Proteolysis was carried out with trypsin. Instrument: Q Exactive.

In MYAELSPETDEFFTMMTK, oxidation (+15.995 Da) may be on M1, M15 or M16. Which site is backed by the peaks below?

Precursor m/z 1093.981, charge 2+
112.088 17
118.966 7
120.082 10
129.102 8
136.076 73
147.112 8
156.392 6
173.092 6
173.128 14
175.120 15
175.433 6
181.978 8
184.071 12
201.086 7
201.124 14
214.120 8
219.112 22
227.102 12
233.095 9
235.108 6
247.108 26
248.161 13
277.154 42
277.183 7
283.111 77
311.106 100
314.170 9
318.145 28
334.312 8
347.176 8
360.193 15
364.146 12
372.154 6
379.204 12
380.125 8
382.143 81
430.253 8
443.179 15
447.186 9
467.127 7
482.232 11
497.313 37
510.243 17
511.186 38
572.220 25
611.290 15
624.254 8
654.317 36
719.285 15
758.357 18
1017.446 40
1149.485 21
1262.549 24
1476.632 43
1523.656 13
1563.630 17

For b2 at 311.106, b3 at 382.143 and y12 at 1476.632, M1 gives a match and placement on M15 gives none. Evidence: b2 at 311.106, b3 at 382.143 and y12 at 1476.632. Fits M1. Does not fit M16. The site turns out to be M1: M(+15.99)YAELSPETDEFFTMMTK.

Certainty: 0.90
Marked peaks:
- 120.082: imm F
- 129.102: y1-H2O
- 136.076: imm Y
- 147.112: y1
- 173.092: int(AE-CO)
- 173.128: int(LS-CO)
- 201.086: int(AE)
- 201.124: int(LS)
- 227.102: int(PE)
- 233.095: int(TM)
- 235.108: int(YA)
- 247.108: b2-CH4SO
- 248.161: y2
- 283.111: a2
- 311.106: b2
- 314.170: int(AEL)
- 318.145: b3-CH4SO
- 379.204: y3
- 382.143: b3
- 443.179: int(PETD)
- 447.186: b4-CH4SO
- 510.243: y4
- 511.186: b4
- 572.220: int(PETDE)
- 611.290: y5
- 719.285: int(PETDEF)
- 758.357: y6
- 1017.446: y8-NH3
- 1149.485: y9
- 1476.632: y12